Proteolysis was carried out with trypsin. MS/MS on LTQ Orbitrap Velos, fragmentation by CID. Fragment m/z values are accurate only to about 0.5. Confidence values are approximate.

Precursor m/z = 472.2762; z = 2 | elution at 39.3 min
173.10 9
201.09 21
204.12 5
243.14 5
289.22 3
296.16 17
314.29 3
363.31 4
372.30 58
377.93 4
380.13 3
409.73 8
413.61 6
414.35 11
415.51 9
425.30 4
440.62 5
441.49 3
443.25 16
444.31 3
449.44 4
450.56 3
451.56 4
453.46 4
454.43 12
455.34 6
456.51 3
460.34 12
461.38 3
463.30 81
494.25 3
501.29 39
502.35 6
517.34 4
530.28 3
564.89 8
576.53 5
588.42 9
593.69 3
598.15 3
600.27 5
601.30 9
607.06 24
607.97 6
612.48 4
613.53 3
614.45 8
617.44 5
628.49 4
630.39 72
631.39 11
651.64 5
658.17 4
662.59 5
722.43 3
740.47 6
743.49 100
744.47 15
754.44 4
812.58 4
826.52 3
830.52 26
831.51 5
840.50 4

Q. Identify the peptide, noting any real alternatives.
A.
1. LSIESPIGK, 99%

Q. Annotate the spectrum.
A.
- a2, 173.10
- b2, 201.09
- y2, 204.12
- b3-H2O, 296.16
- b3, 314.29
- y7++, 372.30
- y4, 414.35
- b4-H2O, 425.30
- b4, 443.25
- b4 isotope, 444.31
- parent-H2O++, 463.30
- y5, 501.29
- b5, 530.28
- y6-H2O, 612.48
- y6, 630.39
- y6 isotope, 631.39
- b7-H2O, 722.43
- b7, 740.47
- y7, 743.49
- y7 isotope, 744.47
- y8-H2O, 812.58
- y8, 830.52
- y8 isotope, 831.51

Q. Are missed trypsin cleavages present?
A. None.

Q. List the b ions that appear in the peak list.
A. b2, b3, b4, b5 and b7.

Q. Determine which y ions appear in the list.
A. y2, y4, y5, y6, y7 and y8.

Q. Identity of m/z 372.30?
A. The peak at m/z 372.30 is assigned to y7++, which represents the last 7 residues (IESPIGK), charge 2+.